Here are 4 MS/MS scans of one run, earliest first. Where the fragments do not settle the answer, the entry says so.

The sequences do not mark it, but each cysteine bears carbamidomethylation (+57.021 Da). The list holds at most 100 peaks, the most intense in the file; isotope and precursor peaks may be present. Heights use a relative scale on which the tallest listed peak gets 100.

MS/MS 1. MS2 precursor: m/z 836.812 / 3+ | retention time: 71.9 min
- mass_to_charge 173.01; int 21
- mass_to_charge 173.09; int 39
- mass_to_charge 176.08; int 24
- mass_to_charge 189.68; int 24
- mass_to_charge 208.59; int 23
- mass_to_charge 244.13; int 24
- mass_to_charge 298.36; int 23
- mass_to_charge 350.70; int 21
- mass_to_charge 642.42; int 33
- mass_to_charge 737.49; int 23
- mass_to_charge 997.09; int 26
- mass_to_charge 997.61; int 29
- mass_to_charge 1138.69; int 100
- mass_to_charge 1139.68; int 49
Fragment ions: 1138.69 (y11); 173.09 (b2); 642.42 (y6); 244.13 (b3)
Match: TAACLAAGNTVVIKPAQVTPLTALK, 60% / something else, 40%
Precursor neutral mass: 2507.414 Da

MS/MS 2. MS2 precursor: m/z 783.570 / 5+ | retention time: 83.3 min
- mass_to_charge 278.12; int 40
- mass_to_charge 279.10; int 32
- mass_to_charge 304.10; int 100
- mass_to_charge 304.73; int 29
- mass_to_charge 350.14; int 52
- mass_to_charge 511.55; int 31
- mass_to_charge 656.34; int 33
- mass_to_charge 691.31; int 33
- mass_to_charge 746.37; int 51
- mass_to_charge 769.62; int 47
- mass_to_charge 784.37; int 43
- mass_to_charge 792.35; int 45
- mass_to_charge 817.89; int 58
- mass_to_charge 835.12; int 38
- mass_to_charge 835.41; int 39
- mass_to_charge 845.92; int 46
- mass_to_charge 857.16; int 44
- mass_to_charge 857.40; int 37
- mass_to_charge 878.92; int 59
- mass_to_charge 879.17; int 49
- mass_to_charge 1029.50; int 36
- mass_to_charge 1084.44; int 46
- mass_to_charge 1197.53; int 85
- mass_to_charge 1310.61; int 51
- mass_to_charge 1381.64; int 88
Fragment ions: 1381.64 (b12); 1197.53 (b10); 350.14 (y3-NH3); 746.37 (b13-H2O++); 1310.61 (b11); 1084.44 (b9); 279.10 (b2)
Match: DYFGAHTYELLAKPGQFIHTNWTGHGGTVSSSSYNA, 60% / something else, 40%
Precursor neutral mass: 3912.814 Da

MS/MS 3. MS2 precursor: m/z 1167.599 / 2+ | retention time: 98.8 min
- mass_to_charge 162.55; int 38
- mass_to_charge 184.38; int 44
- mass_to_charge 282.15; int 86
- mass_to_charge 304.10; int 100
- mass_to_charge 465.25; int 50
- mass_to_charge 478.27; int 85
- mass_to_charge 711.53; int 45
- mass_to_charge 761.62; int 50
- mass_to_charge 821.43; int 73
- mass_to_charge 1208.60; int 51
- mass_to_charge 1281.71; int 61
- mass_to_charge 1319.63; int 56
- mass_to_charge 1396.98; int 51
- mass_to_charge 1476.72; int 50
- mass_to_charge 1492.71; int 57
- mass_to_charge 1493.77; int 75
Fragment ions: 282.15 (b2-H2O); 821.43 (y7); 1492.71 (y14); 1319.63 (y12-NH3); 1208.60 (y11); 465.25 (y4)
Match: EK(+42.01)LTAASVGVQGSGWGWLGFNK, 60% / something else, 40%
Precursor neutral mass: 2333.183 Da

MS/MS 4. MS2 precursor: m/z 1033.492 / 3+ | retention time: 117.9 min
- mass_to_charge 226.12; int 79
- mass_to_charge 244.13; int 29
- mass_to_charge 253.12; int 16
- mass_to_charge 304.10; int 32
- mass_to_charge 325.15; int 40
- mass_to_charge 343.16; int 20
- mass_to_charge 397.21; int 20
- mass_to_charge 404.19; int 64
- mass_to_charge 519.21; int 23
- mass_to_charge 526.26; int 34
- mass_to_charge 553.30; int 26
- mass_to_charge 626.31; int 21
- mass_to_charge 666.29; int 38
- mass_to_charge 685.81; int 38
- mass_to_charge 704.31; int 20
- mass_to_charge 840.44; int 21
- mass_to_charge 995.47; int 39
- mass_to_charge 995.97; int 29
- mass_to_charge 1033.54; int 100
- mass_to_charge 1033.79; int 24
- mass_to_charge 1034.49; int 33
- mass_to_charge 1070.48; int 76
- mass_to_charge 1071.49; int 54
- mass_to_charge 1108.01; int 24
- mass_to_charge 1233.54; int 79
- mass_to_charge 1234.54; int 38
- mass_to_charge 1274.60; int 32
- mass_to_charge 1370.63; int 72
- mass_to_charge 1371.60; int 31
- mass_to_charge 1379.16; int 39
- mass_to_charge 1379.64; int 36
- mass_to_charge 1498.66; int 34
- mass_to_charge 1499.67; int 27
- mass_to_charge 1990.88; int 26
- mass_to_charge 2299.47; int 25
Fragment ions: 1233.54 (y9); 1070.48 (y8); 1370.63 (y10); 404.19 (y3); 1071.49 (y8 iso1); 325.15 (b3-H2O); 995.47 (y16++); 685.81 (y10++); 666.29 (y5); 1498.66 (y11); 526.26 (int. PIWE); 995.97 (y16++ iso1); 1499.67 (y11 iso1); 553.30 (b5); 519.21 (y4); 343.16 (b3)
Match: GDK(+42.01)PIWEQIGSSFIQHYYQLFDNDR, 85% / (+42.01)-GDKPIWEQIGSSFIQHYYQLFDNDR, 5%
Modifications: acetylation on K3 | Matched intensity: 52% | Protein: Nuclear transport factor 2 (NUTF2, P61970) | Precursor neutral mass: 3097.454 Da

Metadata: Sampled organism(s): Homo sapiens. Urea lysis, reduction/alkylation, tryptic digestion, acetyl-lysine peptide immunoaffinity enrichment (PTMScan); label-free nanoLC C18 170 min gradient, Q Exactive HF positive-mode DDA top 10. The proteins were cleaved with trypsin. Spectra from Q Exactive HF.